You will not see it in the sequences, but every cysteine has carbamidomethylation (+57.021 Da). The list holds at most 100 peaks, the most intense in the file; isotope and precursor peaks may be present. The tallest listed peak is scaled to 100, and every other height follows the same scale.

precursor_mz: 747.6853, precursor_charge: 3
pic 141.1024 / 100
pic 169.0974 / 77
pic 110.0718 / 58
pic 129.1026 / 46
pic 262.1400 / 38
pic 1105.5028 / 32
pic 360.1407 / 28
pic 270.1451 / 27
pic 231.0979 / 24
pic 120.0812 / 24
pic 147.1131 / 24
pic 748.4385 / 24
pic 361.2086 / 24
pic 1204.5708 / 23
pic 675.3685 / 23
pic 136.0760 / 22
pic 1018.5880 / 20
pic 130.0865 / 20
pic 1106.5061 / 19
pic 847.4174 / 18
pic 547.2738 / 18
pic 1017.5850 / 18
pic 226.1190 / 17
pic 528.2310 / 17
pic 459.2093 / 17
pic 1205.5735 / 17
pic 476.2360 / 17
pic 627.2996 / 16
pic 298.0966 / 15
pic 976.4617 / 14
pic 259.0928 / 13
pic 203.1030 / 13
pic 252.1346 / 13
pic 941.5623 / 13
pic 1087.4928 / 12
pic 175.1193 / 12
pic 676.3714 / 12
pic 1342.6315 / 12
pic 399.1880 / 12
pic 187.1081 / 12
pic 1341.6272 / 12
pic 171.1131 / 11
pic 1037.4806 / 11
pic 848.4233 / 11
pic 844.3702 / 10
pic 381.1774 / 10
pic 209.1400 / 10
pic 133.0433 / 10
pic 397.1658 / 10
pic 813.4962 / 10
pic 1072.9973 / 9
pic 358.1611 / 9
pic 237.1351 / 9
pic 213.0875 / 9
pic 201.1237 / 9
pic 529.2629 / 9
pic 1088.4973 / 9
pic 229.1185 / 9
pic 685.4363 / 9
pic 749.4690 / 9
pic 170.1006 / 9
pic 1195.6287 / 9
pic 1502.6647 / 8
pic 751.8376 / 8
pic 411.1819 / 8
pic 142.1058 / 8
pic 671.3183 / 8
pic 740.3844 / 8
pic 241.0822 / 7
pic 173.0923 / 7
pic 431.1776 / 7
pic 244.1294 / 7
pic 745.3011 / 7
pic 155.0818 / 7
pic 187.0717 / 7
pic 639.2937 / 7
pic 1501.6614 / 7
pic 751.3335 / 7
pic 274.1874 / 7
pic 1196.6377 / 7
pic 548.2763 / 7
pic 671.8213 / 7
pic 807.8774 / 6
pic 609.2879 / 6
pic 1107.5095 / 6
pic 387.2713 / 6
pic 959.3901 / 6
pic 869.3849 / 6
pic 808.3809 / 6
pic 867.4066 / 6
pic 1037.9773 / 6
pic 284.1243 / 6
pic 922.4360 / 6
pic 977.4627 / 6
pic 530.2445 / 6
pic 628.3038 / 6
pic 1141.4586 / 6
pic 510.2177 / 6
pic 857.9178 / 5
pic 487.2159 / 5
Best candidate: PATEEVICHVEEGDKADVDK
ID confidence: almost certain, 99%
Modified residues: only the fixed ones | Elemental formula: C93H149N25O37S | Calculated mass: 2240.0267 Da | Explained intensity: 78% | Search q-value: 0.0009 | Neutral mass: 2240.034 Da | Termini: one end was not made by the enzyme | Order taken from the database: P1-A2, G13-D14
Ions assigned:
110.0718: imm. H
129.1026: y1-H2O
130.0865: y1-NH3
133.0433: imm. C(cam)
141.1024: a2
142.1058: a2 isotope
147.1131: y1
155.0818: int(AT-H2O)
169.0974: b2
170.1006: b2 isotope
173.0923: int(AT)
187.0717: int(EG)
201.1237: int(EV-CO)
203.1030: int(TE-CO)
209.1400: int(HV-CO)
213.0875: int(TE-H2O)
229.1185: int(EV)
231.0979: int(TE)
237.1351: int(HV)
241.0822: int(EE-H2O)
244.1294: y2-H2O
252.1346: b3-H2O
259.0928: int(EE)
262.1400: y2
270.1451: b3
298.0966: int(CH)
358.1611: int(EEV)
360.1407: int(TEE)
361.2086: y3
381.1774: b4-H2O
397.1658: int(CHV)
399.1880: b4
411.1819: int(ICH)
431.1776: int(ATEE)
459.2093: y4-NH3
476.2360: y4
510.2177: b5-H2O
528.2310: b5
529.2629: y5-H2O
530.2445: y5-NH3
547.2738: y5
548.2763: y5 isotope
609.2879: b6-H2O
627.2996: b6
628.3038: b6 isotope
671.3183: y12^2
671.8213: y12^2 isotope
675.3685: y6
676.3714: y6 isotope
740.3844: b7
751.3335: y13^2
751.8376: y13^2 isotope
807.8774: y14^2
808.3809: y14^2 isotope
847.4174: y8
848.4233: y8 isotope
976.4617: y9
977.4627: y9 isotope
1037.4806: b9
1087.4928: y10-H2O
1088.4973: y10-H2O isotope
1105.5028: y10
1106.5061: y10 isotope
1107.5095: y10 2nd isotope
1204.5708: y11
1205.5735: y11 isotope
1341.6272: y12
1342.6315: y12 isotope
1501.6614: y13
1502.6647: y13 isotope

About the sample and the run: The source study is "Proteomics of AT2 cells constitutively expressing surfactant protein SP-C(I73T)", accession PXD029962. In terms of species, the sample is from Mus musculus. Sample details: strain: C57BL/6J; material: isolated lung alveolar type 2 cells; genotype: wild type (WT/CreERT). Proteins were cut into peptides with trypsin. Spectra were recorded on Q Exactive HF using HCD fragmentation.